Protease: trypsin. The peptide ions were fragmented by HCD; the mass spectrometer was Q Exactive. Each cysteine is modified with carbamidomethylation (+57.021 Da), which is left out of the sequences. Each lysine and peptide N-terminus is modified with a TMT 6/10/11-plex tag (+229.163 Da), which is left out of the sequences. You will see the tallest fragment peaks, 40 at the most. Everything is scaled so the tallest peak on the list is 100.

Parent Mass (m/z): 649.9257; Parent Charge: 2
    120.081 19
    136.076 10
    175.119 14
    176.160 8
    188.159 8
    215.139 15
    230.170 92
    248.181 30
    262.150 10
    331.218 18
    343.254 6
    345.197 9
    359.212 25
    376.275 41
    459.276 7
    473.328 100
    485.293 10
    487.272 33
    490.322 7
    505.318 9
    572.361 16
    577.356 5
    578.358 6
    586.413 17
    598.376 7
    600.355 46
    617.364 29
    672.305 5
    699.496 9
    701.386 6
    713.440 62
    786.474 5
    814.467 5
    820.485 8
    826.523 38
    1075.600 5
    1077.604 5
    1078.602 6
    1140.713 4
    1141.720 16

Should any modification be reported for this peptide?
No, there is none to report.

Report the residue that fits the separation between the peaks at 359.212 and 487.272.
The spacing of 128.060 matches glutamine (Q), whose residue mass is 128.059.

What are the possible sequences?
EQLLLPK
Match probability: 99%

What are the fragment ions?
230.170 = cleaved tag | 331.218 = a1 | 359.212 = b1 | 376.275 = y1 | 459.276 = a2 | 473.328 = y2 | 487.272 = b2 | 572.361 = a3 | 586.413 = y3 | 600.355 = b3 | 699.496 = y4 | 713.440 = b4 | 826.523 = b5